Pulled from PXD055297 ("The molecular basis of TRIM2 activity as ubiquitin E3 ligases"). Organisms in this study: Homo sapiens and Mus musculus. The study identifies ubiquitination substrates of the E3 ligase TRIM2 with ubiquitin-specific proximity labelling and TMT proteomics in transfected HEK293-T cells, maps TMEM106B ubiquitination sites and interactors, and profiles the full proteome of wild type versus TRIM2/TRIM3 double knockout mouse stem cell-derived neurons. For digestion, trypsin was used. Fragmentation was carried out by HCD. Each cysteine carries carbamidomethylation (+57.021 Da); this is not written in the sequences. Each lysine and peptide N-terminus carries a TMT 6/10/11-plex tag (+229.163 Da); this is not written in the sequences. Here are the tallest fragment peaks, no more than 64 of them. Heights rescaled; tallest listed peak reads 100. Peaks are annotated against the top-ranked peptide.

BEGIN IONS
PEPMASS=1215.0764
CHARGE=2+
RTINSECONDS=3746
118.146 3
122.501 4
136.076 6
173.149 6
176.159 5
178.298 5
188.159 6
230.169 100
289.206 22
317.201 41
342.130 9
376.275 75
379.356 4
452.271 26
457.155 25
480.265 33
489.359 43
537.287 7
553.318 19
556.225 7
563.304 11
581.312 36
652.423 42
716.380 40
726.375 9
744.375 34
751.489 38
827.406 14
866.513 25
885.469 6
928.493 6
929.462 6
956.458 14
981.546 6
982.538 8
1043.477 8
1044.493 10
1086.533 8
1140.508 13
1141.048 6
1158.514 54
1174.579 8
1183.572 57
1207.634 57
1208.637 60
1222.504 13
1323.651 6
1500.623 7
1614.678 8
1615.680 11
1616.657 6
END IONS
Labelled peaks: {"136.076": "imm(Y)", "230.169": "tag ion", "289.206": "a1", "317.201": "b1", "342.130": "internal DPE", "376.275": "y1", "452.271": "a2", "457.155": "internal DPED", "480.265": "b2", "489.359": "y2", "553.318": "a3", "556.225": "internal PEDDV", "563.304": "b3-H2O", "581.312": "b3", "652.423": "y3", "716.380": "a4", "744.375": "b4", "751.489": "y4", "827.406": "b5-CH4SO", "866.513": "y5", "956.458": "b6-CH4SO", "981.546": "y6", "1158.514": "b8-CH4SO", "1207.634": "y8", "1208.637": "y8 iso1", "1222.504": "b8"}
Hits:
- SYTYM(ox)ESDPEDDVYLK - 99%
Mods: oxidation on M5; Molecular formula: C102[13C]8H163N19[15N]2O38S; Theoretical neutral mass: 2428.1398 Da; Precursor error: -0.6 ppm; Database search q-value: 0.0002; Organism: Mus musculus; Neutral mass: 2428.138 Da; Stretches of unproven order: M5-D8, P9-E10